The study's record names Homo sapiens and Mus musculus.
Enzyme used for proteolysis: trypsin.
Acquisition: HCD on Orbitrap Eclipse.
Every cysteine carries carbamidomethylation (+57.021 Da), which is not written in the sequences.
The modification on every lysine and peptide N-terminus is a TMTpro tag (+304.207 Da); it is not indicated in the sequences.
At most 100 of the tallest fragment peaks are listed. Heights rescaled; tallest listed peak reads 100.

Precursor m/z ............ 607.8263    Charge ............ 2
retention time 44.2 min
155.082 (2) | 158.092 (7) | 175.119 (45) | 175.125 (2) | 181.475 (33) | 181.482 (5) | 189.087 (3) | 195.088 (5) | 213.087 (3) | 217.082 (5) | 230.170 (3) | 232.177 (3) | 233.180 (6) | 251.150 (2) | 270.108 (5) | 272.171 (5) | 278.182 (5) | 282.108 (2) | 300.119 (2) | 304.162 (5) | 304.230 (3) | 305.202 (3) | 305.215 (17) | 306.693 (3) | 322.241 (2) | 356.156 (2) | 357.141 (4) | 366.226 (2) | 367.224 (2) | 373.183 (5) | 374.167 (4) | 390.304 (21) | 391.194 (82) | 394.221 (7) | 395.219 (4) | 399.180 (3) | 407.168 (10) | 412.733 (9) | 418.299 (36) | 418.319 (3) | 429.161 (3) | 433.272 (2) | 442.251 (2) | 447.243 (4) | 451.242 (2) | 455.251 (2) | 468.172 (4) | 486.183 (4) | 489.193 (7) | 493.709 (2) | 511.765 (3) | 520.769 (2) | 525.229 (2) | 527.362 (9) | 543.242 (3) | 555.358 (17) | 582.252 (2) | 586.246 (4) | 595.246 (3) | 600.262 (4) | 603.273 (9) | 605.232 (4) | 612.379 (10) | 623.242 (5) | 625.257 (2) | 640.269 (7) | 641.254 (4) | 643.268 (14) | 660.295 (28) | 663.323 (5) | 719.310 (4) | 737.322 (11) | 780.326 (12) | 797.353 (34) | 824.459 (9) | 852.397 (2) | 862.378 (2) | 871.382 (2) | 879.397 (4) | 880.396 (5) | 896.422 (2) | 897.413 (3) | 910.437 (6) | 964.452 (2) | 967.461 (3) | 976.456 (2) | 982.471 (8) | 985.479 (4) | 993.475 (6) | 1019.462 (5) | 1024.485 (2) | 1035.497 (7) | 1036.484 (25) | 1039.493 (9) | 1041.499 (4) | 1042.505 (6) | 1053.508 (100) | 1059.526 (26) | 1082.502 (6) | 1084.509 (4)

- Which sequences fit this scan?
  1) LHGPDSER, 99%

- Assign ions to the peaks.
  y3 at 391.194, y1 at 175.119, b1 at 418.299, y7 at 797.353, y6 at 660.295, a1 at 390.304, intact tag at 305.215, b2 at 555.358, y6-17 at 643.268, y7-17 at 780.326, b3 at 612.379, int HGPD at 407.168, b5 at 824.459, b5(2+) at 412.733, y5 at 603.273, a2 at 527.362, y1-17 at 158.092, y4-17 at 489.193, y2 at 304.162, int GPD at 270.108, int HG at 195.088, int SE at 217.082, y3-18 at 373.183, y5-17 at 586.246, y3-17 at 374.167, b6-18(2+) at 447.243, int GPDS at 357.141, int PD at 213.087, b7-18(2+) at 511.765, int SE-28 at 189.087, y7(2+) at 399.180, int PDSE at 429.161, int PDS-18 at 282.108, int GP at 155.082, b7(2+) at 520.769, int PDS at 300.119

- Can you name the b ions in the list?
  b1, b2, b3, b5 and b7.

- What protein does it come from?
  Protein kinase C and casein kinase II substrate protein 3 (Pacsin3, Q99JB8, Mus musculus), residues 102 to 109.

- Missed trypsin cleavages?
  There are none.